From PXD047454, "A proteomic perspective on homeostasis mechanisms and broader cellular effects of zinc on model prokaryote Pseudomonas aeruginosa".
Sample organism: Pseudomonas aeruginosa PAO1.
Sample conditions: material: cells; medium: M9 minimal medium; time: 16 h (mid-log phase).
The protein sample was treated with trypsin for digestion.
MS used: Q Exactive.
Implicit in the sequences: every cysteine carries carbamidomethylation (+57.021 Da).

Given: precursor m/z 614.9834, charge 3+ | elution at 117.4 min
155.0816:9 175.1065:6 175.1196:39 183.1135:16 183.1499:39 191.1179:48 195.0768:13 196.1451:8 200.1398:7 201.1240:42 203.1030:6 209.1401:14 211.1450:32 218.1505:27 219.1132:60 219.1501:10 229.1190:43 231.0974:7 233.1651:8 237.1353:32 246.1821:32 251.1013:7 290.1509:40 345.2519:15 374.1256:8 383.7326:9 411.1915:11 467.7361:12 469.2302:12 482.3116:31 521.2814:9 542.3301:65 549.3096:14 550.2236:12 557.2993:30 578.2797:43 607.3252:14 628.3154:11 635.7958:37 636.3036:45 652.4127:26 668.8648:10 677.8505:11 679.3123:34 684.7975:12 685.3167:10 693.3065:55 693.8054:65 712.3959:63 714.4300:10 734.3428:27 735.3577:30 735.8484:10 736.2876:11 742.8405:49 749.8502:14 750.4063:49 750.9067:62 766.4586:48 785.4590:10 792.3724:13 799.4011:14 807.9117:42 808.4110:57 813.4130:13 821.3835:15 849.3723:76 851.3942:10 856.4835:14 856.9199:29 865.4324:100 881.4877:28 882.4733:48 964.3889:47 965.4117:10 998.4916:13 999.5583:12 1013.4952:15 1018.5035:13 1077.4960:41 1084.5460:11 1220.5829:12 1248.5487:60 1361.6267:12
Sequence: IDDYRDALDNGLHVVK
Chance of being right: 99%
Competing matches: none
Modified residues: none; Chemical formula: C80H127N23O27; Bond coverage: 12 of 15
Labelled peaks: y2 +VK at 246.1821, y3 +V at 345.2519, y4 +H at 482.3116, y6 +GL at 652.4127, y7 +N at 766.4586, y7++ at 383.7326, y8 +D at 881.4877, y12++ at 668.8648, y13++ +Y at 750.4063, y14++ +D at 807.9117, y15++ +D at 865.4324, b2 +ID at 229.1190, b7 at 849.3723, b9 +LD at 1077.4960, b11 +NG at 1248.5487, b12 +L at 1361.6267, b13++ +H at 749.8502, y14-NH3++ at 799.4011, y15-NH3++ at 856.9199, a2 at 201.1240, a7 at 821.3835, internal DDYR at 550.2236, y13++ M+1 at 750.9067, y14++ M+1 at 808.4110